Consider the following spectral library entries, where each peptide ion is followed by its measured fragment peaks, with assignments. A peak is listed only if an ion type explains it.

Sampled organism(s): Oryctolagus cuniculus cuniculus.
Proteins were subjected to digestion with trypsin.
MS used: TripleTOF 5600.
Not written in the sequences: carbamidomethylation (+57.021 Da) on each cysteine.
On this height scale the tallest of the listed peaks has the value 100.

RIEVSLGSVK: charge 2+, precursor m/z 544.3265
102.055:21 imm E
129.102:92 y1-H2O
130.083:25 y1-NH3
147.111:32 y1
242.194:19 a2
371.231:15 a3
382.207:13 b3-NH3
390.234:15 y4
399.237:33 b3
498.312:21 b4
567.323:33 b5-H2O
585.329:32 b5
670.416:36 a6
698.406:15 b6
727.446:21 a7
755.437:64 b7
824.445:40 b8-H2O
842.468:64 b8
913.553:53 y9-H2O
1087.645:100 prec
ID confidence: 0.99

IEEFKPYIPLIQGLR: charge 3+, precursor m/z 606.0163
120.081:30 imm F
136.078:18 imm Y
175.120:29 y1
183.151:32 int(IP-CO)
211.144:13 int(IP)
215.139:31 a2
241.084:8 int(EE-H2O)
243.135:23 b2
259.094:7 int(EE)
261.123:19 int(PY)
271.174:7 y2-NH3
276.170:9 int(FK)
288.199:8 y2
328.193:12 y3-NH3
345.225:14 y3
372.177:7 b3
374.208:14 int(PYI)
456.251:20 y4-NH3
473.284:35 y4
586.369:53 y5
699.456:38 y6
796.504:100 y7
879.469:11 a7
907.454:12 b7
1020.545:8 b8
1169.696:29 y10
ID confidence: 0.99

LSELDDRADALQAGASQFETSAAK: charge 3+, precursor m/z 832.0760
101.070:14 imm Q
120.079:10 imm F
129.101:9 y1-H2O
173.128:8 a2
183.113:8 b2-H2O
199.072:7 int(SE-H2O)
201.122:12 b2
216.096:18 int(SQ)
217.081:10 int(SE)
218.149:15 y2
277.118:13 int(FE)
289.187:14 y3
312.153:18 b3-H2O
330.166:9 b3
343.169:12 int(DRA)
363.166:7 int(SQF)
376.217:19 y4
458.200:21 int(DDRA)
477.266:32 y5
508.229:8 b9(2+)
606.311:21 y6
753.376:53 y7
829.409:10 b7
864.415:9 y8-NH3
881.435:10 y8
968.470:34 y9
1015.468:100 b9
1039.507:16 y10
1058.514:21 a10
1068.490:13 b10-H2O
1086.510:84 b10
1096.521:37 y11
1167.559:28 y12
1171.592:44 a11
1199.585:60 b11
1299.649:11 a12
1327.650:14 b12
ID confidence: 0.99

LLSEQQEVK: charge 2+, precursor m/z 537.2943
130.085:3 y1-NH3
147.113:5 y1
199.178:32 a2
246.178:11 y2
345.137:7 int(SEQ)
357.210:8 y3-H2O
375.227:6 y3
386.170:7 int(EQQ)
473.202:8 int(SEQQ)
486.258:7 y4-NH3
503.282:6 y4
528.288:4 prec-H2O(2+)
614.307:4 y5-NH3
631.341:5 y5
760.380:9 y6
847.414:100 y7
942.488:2 y8-H2O
960.496:12 y8
ID confidence: 0.99